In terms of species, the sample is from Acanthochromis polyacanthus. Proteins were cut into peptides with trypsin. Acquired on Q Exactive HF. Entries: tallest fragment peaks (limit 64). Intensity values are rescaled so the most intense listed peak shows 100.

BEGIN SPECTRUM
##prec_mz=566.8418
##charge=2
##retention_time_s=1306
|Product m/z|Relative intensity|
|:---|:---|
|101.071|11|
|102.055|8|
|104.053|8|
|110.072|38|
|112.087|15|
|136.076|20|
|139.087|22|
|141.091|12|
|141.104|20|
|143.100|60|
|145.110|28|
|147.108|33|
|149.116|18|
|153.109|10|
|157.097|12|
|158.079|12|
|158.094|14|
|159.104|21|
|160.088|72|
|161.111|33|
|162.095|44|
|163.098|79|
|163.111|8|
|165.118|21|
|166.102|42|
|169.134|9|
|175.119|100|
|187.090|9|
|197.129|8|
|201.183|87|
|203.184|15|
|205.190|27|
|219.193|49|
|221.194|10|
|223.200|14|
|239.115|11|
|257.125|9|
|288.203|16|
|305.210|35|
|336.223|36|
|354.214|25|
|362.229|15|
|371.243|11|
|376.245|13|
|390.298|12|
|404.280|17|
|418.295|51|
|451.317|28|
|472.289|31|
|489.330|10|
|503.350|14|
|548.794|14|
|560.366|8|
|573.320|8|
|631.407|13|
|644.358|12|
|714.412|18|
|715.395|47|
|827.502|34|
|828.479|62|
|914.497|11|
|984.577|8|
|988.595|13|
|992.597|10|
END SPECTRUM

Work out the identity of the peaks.
175.119	y(1) +R
371.243	y(3) +PV
573.320	y(5) +AM
644.358	y(6) +A
715.395	y(7) +A
418.295	b(1) +[+304.2054]-I
489.330	b(2) +A
560.366	b(3) +A
631.407	b(4) +A
158.094	y(1)-NH3
354.214	y(3)-NH3
390.298	a(1)
104.053	M immonium
112.087	R-NH3 immonium
305.210	whole tag

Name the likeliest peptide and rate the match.
[+304.2054]-IAAAMPVR (0.99)

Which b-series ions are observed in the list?
b1, b2, b3 and b4.

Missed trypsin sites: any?
None were missed.